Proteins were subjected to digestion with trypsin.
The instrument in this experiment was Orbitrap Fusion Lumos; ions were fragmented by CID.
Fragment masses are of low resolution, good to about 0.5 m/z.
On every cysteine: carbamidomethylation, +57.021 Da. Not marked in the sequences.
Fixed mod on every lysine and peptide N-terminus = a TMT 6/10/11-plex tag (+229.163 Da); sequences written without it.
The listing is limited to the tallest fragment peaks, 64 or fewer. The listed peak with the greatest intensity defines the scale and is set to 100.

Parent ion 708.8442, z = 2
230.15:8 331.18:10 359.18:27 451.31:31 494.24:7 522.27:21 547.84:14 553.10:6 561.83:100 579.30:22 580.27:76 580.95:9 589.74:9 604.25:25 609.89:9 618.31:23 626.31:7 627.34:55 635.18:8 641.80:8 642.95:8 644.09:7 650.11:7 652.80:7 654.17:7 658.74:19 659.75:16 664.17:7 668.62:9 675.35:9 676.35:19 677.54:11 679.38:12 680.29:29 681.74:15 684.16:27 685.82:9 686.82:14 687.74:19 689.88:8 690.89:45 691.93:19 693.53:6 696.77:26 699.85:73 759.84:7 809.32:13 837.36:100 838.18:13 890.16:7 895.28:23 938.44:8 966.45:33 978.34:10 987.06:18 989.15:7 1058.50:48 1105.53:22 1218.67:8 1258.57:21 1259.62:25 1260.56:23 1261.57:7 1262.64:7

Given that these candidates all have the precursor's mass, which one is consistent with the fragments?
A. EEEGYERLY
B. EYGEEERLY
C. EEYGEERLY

Answer: B
Series b and y, matched ions: 8 for A, 11 for B and 8 for C.

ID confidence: confident, 99%
Ions assigned: {"y3": 451.31, "y4": 580.27, "y7": 895.28, "y8": 1058.50, "b1": 359.18, "b2": 522.27, "b3": 579.30, "b5": 837.36, "b6": 966.45, "b7^2": 561.83, "b8^2": 618.31, "b7-NH3": 1105.53, "b8-NH3": 1218.67, "a1": 331.18, "a2": 494.24, "a4": 680.29, "a6": 938.44, "parent-H2O^2": 699.85, "b5 iso1": 838.18}